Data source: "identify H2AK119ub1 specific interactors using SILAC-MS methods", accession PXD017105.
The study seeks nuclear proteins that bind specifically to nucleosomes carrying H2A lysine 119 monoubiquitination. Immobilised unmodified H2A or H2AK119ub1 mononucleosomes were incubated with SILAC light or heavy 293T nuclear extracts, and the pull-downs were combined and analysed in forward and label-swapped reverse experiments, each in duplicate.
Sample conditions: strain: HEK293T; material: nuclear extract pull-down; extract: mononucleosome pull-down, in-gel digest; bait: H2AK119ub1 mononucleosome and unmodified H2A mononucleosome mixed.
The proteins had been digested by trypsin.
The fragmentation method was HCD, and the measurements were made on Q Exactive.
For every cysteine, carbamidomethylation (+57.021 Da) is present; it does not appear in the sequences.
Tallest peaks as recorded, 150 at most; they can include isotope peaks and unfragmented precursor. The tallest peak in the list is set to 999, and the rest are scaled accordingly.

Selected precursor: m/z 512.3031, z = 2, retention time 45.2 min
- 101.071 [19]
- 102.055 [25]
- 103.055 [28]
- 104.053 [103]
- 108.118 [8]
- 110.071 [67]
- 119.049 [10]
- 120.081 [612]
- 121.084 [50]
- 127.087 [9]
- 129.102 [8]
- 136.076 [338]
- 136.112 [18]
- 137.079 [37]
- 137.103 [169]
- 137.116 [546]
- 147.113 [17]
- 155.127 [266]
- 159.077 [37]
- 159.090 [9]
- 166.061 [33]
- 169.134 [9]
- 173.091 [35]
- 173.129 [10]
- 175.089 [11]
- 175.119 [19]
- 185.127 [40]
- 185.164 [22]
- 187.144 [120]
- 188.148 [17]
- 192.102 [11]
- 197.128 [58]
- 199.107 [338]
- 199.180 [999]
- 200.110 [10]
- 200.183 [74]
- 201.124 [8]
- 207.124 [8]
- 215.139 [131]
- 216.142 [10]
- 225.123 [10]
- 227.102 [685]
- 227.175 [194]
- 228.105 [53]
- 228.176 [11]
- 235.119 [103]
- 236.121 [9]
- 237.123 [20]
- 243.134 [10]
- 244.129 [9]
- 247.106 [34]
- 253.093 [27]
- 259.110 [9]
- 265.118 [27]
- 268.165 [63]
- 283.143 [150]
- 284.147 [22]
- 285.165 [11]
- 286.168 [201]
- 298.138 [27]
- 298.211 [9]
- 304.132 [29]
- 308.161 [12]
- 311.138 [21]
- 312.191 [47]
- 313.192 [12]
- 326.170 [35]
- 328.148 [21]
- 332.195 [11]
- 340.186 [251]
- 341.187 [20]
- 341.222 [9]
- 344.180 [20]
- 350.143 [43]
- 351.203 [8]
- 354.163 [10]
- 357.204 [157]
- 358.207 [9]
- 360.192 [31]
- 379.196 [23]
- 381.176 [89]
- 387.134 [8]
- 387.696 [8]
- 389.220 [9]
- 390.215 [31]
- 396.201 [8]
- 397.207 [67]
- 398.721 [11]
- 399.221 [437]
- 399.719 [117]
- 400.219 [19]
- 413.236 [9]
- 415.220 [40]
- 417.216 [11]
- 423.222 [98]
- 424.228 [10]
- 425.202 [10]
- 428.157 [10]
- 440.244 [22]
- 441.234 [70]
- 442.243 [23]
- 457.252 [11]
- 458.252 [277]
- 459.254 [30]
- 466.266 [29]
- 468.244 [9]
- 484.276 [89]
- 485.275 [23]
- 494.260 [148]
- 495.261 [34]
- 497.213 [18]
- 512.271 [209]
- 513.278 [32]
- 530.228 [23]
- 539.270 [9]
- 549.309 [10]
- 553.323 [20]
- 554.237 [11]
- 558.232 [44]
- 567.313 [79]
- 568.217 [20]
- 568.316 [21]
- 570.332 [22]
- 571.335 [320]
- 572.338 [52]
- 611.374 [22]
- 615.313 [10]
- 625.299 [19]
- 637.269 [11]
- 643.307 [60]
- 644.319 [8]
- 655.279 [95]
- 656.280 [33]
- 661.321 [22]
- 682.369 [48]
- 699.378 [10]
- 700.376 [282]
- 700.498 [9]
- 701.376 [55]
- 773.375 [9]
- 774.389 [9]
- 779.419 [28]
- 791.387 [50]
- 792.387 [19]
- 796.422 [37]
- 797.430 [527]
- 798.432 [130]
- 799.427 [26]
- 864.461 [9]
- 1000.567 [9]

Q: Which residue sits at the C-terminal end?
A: Lysine [K].

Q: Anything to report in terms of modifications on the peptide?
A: Yes. Reportable: a heavy SILAC label on K9.

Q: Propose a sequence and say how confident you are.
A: IIPEITAMK[Label:13C(6)15N(2)] [99%]

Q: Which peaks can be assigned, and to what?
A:
199.18,a2
227.10,PE internal
137.12,y1-H2O
797.43,y7
399.22,y7++
199.11,PE-CO internal
571.34,y5
700.38,y6
458.25,y4
155.13,y1
340.19,IPE internal
512.27,PEITA internal
286.17,y2
227.18,b2
357.20,y3
215.14,IT internal
798.43,y7 isotope
187.14,IT-CO internal
399.72,y7++ isotope
104.05,immonium M
200.18,a2 isotope
441.23,PEIT internal
643.31,PEITAM internal
197.13,IT-H2O internal
701.38,y6 isotope
228.11,PE internal isotope
572.34,y5 isotope
682.37,y6-H2O
415.22,EITA internal
326.17,EIT-H2O internal
173.09,TA internal
513.28,PEITA internal isotope
390.22,y7-H2O++
459.25,y4 isotope
304.13,TAM internal
779.42,y7-H2O
102.06,immonium E
440.24,y4-H2O
344.18,EIT internal
553.32,y5-H2O
341.19,IPE internal isotope
400.22,y7++ 2nd isotope
188.15,IT-CO internal isotope
228.18,b2 isotope
417.22,ITAM internal
225.12,EI-H2O internal
216.14,IT internal isotope
243.13,EI internal
200.11,PE-CO internal isotope
358.21,y3 isotope

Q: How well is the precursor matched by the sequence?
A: The deviation from the calculated m/z of 512.3036 is -0.9 ppm.

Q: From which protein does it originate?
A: DNA topoisomerase 2-beta (TOP2B, Q02880), residues 1242 to 1250.

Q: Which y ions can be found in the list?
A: y1, y2, y3, y4, y5, y6 and y7.

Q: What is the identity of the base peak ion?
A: The ion at m/z 199.180 is a2, corresponding to the first 2 residues (II), charge 1+, minus CO.